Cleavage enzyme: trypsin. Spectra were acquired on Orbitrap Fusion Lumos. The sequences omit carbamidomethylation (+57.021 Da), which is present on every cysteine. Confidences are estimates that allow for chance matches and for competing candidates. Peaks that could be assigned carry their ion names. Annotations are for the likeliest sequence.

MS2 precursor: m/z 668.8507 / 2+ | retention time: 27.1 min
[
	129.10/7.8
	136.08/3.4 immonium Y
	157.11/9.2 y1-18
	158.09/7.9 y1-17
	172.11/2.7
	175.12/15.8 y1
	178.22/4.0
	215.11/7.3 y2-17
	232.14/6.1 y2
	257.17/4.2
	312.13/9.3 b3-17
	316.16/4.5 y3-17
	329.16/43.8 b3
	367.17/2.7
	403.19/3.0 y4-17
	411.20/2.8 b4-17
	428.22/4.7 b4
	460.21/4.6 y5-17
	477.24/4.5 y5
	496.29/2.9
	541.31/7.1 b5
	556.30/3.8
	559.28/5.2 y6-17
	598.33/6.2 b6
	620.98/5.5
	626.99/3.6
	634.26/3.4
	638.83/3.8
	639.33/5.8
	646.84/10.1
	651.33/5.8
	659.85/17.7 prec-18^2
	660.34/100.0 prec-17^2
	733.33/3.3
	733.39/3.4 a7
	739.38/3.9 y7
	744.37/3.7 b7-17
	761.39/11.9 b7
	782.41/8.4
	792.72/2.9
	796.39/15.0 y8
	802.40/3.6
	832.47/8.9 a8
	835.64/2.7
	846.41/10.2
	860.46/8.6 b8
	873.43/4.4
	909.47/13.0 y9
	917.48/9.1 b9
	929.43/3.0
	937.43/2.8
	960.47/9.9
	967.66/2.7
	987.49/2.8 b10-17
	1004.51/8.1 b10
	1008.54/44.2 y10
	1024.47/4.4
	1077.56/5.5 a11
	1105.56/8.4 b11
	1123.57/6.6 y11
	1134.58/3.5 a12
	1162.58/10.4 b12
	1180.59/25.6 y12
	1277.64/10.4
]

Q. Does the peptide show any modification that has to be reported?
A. No, there is none to report.

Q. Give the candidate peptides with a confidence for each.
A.
* RGDVIGYVGSTGR [confident]
Probably co-isolated: M[Oxidation]RSQDVLHSAYM[Oxidation]PHFR (3+), giving 556.30 y4 | 634.26 b5 | 733.33 b6 | 846.41 b7 | 937.43 y7 | 1024.47 y8